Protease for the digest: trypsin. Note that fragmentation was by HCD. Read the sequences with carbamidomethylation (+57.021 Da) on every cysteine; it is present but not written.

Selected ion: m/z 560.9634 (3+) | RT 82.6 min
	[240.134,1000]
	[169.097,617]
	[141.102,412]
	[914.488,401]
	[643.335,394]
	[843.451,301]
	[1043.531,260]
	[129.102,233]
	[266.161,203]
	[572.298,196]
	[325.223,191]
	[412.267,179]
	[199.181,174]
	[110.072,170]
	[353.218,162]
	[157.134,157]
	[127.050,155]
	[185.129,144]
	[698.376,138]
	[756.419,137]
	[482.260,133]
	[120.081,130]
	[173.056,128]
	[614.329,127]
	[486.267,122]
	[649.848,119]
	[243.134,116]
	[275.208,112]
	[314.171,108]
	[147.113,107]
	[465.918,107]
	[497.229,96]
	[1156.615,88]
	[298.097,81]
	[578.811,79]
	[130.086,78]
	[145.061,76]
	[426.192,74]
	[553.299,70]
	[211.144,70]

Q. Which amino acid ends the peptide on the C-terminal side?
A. K = lysine.

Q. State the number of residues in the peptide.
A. 16 amino acid residues.

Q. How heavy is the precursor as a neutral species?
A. The calculation (m/z − 1.00728) × 3 returns 1679.868 Da.

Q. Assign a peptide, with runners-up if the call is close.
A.
  GDLPAALEASIACHKK, very strong, 99%

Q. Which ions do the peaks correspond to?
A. 240.134 = int. PAA, 169.097 = int. PA, 141.102 = int. PA-CO, 914.488 = y8, 643.335 = y5, 843.451 = y7, 1043.531 = y9, 129.102 = y1-H2O, 266.161 = int. HK, 572.298 = y4, 412.267 = y3, 110.072 = immonium H, 353.218 = int. LPAA, 157.134 = int. AL-CO, 185.129 = int. AL, 698.376 = y13(2+), 756.419 = y6, 482.260 = int. PAALE, 173.056 = b2, 614.329 = y11(2+), 649.848 = y12(2+), 243.134 = int. LE, 275.208 = y2, 314.171 = int. ALE, 147.113 = y1, 465.918 = y13(3+), 497.229 = int. ACHK, 1156.615 = y10, 298.097 = int. CH, 578.811 = y10(2+), 130.086 = y1-NH3, 145.061 = a2, 426.192 = int. CHK, 553.299 = int. PAALEA, 211.144 = int. LP